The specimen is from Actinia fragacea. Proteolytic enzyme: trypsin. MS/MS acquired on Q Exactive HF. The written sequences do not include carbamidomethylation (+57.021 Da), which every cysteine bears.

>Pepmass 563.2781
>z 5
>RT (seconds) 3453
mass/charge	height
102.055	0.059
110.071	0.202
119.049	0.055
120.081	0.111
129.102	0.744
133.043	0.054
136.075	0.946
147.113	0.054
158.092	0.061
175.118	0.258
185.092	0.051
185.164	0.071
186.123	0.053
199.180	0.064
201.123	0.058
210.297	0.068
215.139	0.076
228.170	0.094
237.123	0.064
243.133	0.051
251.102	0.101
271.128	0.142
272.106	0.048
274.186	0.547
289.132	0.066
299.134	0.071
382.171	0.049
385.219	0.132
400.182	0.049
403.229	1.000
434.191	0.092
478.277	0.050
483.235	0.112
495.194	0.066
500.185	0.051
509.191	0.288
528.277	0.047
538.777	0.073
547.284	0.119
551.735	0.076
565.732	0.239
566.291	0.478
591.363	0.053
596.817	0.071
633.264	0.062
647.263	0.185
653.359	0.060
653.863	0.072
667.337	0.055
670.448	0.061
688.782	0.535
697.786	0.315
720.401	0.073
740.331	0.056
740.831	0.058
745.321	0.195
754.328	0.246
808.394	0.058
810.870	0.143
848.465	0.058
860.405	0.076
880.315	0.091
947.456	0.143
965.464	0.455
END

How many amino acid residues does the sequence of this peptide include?
23 residues.

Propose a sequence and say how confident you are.
CKDDEMTHLYTLIVKPSNTYEVR (0.98)

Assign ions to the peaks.
175.118: y1 | 274.186: y2 | 403.229: y3 | 566.291: y4 | 667.337: y5 | 965.464: y8 | 483.235: y8++ | 547.284: y9++ | 596.817: y10++ | 653.359: y11++ | 289.132: b2 | 880.315: b7 | 509.191: b8++ | 565.732: b9++ | 647.263: b10++ | 697.786: b11++ | 754.328: b12++ | 810.870: b13++ | 860.405: b14++ | 158.092: y1-NH3 | 385.219: y3-H2O | 947.456: y8-H2O | 272.106: b2-NH3 | 500.185: b8-H2O++ | 688.782: b11-H2O++ | 745.321: b12-H2O++ | 133.043: a1 | 185.092: int PS | 215.139: int TL | 228.170: int VK | 299.134: int PSN | 400.182: int PSNT | 102.055: imm E | 110.071: imm H | 136.075: imm Y | 653.863: y11++ iso1
Probably co-isolated: DYQELFGVR, 2+, precursor 563.78. Ions: 478.277: y4 | 591.363: y5 | 720.401: y6 | 848.465: y7